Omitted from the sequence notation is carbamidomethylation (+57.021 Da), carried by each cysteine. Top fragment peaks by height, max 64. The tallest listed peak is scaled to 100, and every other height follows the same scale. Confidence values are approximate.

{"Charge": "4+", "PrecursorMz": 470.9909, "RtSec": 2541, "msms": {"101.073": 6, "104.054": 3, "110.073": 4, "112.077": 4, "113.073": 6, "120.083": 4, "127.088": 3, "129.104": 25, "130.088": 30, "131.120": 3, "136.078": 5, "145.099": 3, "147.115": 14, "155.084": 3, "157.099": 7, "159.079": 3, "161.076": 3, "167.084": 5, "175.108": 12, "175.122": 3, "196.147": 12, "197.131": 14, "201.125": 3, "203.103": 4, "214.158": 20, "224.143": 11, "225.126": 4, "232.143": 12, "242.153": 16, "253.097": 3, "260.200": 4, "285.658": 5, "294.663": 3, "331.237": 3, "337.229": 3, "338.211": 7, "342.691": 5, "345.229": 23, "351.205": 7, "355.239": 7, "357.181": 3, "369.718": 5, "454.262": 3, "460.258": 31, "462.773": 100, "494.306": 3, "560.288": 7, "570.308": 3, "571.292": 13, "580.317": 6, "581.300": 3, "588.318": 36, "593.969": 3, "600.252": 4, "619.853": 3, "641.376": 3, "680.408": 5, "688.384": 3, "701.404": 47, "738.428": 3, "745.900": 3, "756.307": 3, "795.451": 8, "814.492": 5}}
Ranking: {"TTGMDHDLSKGPFYAIK": 0.99}
PTMs: none | Calculated monoisotopic mass: 1879.9138 Da | Explained intensity: 24% | Bonds covered: 12 of 16 | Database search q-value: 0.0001 | Precursor neutral mass: 1879.934 Da | Residues whose order the peaks leave open: G3-M4, D7-K10
Annotated peaks: M immonium (104.054) | H immonium (110.073) | F immonium (120.083) | y1-H2O (129.104) | y1-NH3 (130.088) | Y immonium (136.078) | y1 (147.115) | a2 (175.108) | b2 (203.103) | y2 (260.200) | y3 (331.237) | y6 2+ (369.718) | y4 (494.306) | y15 3+ (560.288) | y16 3+ (593.969) | y11 2+ (619.853) | y5 (641.376) | y12 2+ (688.384) | y6 (738.428) | y13 2+ (745.900) | y7 (795.451)
Looks chimeric with: QLLQDLGR [z=2] - y1 (175.122) | y2 (232.143) | b2 (242.153) | y3 (345.229) | b3 (355.239) | y4 (460.258) | y5 (588.318) | y6 (701.404) | y7 (814.492)

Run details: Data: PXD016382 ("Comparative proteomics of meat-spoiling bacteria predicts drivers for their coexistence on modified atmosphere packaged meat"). Proteins were cut into peptides with trypsin. How were the spectra acquired? On Q Exactive HF-X, using HCD.